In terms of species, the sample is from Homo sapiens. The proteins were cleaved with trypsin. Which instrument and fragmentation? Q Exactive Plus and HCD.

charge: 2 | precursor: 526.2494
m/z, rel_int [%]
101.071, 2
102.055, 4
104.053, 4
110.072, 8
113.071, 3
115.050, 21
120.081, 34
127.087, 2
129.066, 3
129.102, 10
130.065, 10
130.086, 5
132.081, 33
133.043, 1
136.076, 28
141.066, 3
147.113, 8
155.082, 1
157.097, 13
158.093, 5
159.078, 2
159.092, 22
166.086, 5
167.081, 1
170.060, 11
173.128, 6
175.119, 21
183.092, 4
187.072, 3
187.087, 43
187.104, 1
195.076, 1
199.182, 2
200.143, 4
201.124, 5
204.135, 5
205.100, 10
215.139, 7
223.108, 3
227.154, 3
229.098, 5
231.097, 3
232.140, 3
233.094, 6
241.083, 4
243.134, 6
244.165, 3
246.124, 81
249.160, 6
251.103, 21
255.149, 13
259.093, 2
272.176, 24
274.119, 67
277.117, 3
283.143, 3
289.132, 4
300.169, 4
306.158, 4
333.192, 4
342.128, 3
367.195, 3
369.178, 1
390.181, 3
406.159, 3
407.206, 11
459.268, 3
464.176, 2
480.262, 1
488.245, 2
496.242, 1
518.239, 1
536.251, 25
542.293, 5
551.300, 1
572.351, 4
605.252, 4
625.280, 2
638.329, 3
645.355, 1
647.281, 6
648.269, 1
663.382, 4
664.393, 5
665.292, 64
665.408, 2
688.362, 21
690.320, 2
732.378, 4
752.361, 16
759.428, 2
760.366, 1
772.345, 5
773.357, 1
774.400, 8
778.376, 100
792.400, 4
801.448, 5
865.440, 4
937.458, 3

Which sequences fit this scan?
SWIEETMR
Estimated probability: 99%

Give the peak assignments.
778.376 y6 | 246.124 a2 | 274.119 b2 | 665.292 y5 | 536.251 y4 | 272.176 internal WI-CO | 159.092 imm. W | 175.119 y1 | 407.206 y3 | 205.100 internal TM-CO | 215.139 internal IE-CO | 647.281 y5-H2O | 233.094 internal TM | 243.134 internal IE | 158.093 y1-NH3 | 241.083 internal EE-H2O | 104.053 imm. M | 289.132 y2-NH3 | 306.158 y2 | 102.055 imm. E | 300.169 internal WI | 231.097 internal ET | 390.181 y3-NH3 | 259.093 internal EE | 518.239 y4-H2O | 648.269 y5-NH3 | 760.366 y6-H2O